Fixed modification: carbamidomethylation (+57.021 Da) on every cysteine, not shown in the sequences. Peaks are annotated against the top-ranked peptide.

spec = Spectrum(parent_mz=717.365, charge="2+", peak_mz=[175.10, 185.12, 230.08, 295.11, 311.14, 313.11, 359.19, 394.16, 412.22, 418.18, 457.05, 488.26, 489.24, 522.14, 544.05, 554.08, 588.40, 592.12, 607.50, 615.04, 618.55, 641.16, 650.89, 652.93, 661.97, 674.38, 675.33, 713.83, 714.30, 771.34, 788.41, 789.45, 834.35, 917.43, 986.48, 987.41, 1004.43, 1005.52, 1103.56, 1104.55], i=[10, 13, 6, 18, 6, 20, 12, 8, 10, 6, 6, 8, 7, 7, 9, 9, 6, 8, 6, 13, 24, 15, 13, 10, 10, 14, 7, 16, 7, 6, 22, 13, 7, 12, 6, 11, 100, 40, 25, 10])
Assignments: 175.10 (y1 +R) | 359.19 (y3 +AI) | 488.26 (y4 +E) | 674.38 (y6 +SV) | 788.41 (y7 +N) | 917.43 (y8 +E) | 1004.43 (y9 +S) | 1103.56 (y10 +V) | 230.08 (b3 +GAT) | 771.34 (y7-NH3) | 986.48 (y9-H2O) | 987.41 (y9-NH3) | 313.11 (b4-H2O) | 412.22 (b5-H2O) | 675.33 (y6 isotope) | 789.45 (y7 isotope) | 1005.52 (y9 isotope) | 1104.55 (y10 isotope)
Sequence: GATTVSENSVEAIR
Match probability: 99%
Runners-up: none close
Modifications: none
Share of listed intensity explained: 60%
Cleavages seen: 9 of 13
Protein: chorismate mutase (Tery_2493, Q111X4)
Residues: 10-23
Taxon: Trichodesmium erythraeum
Precursor neutral mass: 1432.715 Da

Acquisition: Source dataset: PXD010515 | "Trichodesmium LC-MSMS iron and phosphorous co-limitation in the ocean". organism=Trichodesmium erythraeum IMS101. Proteins were subjected to digestion with trypsin. Analysis was carried out on Orbitrap Fusion. Expect fragment mass errors of up to 0.5 m/z.